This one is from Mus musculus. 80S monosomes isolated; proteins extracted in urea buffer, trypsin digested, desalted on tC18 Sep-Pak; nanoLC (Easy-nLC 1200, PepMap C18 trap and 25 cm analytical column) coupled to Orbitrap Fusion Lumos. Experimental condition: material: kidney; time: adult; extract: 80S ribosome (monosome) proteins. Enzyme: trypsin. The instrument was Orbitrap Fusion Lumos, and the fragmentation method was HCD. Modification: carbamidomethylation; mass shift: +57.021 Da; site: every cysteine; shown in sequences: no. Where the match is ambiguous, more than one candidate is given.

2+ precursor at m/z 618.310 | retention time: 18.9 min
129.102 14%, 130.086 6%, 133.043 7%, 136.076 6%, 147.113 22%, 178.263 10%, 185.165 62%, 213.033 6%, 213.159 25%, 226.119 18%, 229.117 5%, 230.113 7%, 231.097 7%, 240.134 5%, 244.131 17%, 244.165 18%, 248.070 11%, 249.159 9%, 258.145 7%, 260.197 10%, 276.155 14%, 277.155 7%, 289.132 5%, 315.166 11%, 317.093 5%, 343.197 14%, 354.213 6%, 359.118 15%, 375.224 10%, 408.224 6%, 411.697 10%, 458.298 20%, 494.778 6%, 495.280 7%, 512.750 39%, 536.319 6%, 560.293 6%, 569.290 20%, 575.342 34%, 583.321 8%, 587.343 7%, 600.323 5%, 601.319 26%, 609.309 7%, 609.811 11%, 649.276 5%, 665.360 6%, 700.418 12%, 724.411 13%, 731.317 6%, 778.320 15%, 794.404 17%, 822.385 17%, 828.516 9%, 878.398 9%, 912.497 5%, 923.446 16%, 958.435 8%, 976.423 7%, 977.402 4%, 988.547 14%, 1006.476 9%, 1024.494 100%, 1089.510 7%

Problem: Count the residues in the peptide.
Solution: Peptide length = 10 residues.

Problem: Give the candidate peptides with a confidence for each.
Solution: SCCKLEPTLK
Confidence in the match: 99%

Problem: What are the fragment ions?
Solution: y1 at 147.113, y2 at 260.197, y4 at 458.298, y5 at 587.343, y6 at 700.418, y7 at 828.516, y8 at 988.547, y8++ at 494.778, b2 at 248.070, b5 at 649.276, b6 at 778.320, b8 at 976.423, b9 at 1089.510, y1-H2O at 129.102, y1-NH3 at 130.086, parent-H2O++ at 609.309, imm C(cam) at 133.043, y8++ iso1 at 495.280
Probable second peptide in the scan: VITEEEKNFK (2+), giving b2 at 213.159, y3 at 408.224, y4 at 536.319, y5 at 665.360, y6 at 794.404, y7 at 923.446, y8 at 1024.494